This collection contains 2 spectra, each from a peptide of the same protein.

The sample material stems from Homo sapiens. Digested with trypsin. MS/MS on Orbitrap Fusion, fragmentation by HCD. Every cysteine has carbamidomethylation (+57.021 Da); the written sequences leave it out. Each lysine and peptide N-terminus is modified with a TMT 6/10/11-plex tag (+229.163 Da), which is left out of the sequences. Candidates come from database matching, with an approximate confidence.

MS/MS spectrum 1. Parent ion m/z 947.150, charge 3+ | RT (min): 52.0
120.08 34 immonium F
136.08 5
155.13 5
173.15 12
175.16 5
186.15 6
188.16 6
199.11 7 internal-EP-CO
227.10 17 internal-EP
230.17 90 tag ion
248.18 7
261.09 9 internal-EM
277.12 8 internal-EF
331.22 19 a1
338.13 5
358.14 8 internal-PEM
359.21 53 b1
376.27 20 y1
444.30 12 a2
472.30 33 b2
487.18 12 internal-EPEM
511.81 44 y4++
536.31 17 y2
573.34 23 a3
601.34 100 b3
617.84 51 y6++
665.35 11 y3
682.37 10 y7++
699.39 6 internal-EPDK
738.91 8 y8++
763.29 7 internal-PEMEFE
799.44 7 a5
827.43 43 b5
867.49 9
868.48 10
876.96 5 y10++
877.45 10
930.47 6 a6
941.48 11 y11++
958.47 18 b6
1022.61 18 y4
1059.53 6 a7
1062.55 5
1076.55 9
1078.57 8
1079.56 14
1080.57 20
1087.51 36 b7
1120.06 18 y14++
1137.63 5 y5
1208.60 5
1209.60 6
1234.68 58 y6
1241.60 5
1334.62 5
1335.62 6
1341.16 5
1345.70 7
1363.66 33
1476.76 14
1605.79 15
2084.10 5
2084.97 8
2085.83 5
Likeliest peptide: ELEPEMEFEIEPDKECK
Posterior probability: 99%
Could also be: nothing close

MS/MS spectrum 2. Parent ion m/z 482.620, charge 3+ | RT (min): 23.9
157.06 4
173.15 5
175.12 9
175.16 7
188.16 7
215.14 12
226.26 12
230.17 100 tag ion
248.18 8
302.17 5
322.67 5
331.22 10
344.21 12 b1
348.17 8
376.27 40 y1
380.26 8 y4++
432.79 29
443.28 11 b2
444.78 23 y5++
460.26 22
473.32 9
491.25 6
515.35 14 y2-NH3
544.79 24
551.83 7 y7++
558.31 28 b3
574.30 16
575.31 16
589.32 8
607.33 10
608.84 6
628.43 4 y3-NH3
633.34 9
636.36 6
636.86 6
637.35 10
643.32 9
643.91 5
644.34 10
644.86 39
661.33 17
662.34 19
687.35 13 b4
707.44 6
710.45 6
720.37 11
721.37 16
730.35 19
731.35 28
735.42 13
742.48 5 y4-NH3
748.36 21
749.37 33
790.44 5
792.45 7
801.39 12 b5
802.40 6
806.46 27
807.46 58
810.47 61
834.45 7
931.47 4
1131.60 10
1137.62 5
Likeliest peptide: NVDENIRK
Posterior probability: 99%
Could also be: nothing close

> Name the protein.
Pinin (PNN, Q9H307).

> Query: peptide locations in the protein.
NVDENIRK (21-28), ELEPEMEFEIEPDKECK (424-440).

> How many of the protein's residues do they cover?
They cover 25 of 717 residues (3%).